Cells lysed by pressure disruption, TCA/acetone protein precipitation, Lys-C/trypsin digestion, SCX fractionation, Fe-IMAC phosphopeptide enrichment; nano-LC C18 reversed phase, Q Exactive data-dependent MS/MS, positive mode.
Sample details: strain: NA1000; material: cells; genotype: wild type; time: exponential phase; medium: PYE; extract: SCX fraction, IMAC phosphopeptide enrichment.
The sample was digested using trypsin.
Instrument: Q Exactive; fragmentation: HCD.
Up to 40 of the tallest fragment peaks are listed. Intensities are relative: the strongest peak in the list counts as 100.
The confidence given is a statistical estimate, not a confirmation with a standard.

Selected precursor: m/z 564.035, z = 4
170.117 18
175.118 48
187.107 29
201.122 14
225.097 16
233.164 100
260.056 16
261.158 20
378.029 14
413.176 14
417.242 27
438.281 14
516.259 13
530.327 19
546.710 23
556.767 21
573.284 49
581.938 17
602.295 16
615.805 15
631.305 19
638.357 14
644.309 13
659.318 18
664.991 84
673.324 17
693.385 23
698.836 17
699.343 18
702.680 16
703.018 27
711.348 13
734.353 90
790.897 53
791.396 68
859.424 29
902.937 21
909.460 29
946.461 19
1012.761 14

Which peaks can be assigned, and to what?
175.118 y(1) +R, 417.242 y(3) +LE, 530.327 y(4) +L, 693.385 y(5) +Y, 909.460 y(7) +SE, 698.836 y(11)++, 734.353 y(12)++ +A, 790.897 y(13)++ +I, 859.424 y(14)++ +H, 573.284 y(14)+++, 902.937 y(15)++ +S, 602.295 y(15)+++, 946.461 y(16)++ +S, 631.305 y(16)+++, 664.991 y(17)+++ +T, 702.680 y(18)+++ +L, 261.158 b(2) +FL, 673.324 b(6), 233.164 a(2), 225.097 internal SH, 413.176 internal TSSH, 699.343 y(11)++ isotope, 703.018 y(18)+++ isotope, 791.396 y(13)++ isotope

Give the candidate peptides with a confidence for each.
FLTSSHIASREDSEYLLER
Conf.: 99%

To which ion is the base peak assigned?
The ion a(2) accounts for m/z 233.164: the first 2 residues (FL), charge 1+, minus CO.

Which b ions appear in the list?
b2 and b6.

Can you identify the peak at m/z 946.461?
At m/z 946.461 the ion is y(16)++, which denotes the last 16 residues (SSHIASREDSEYLLER), charge 2+.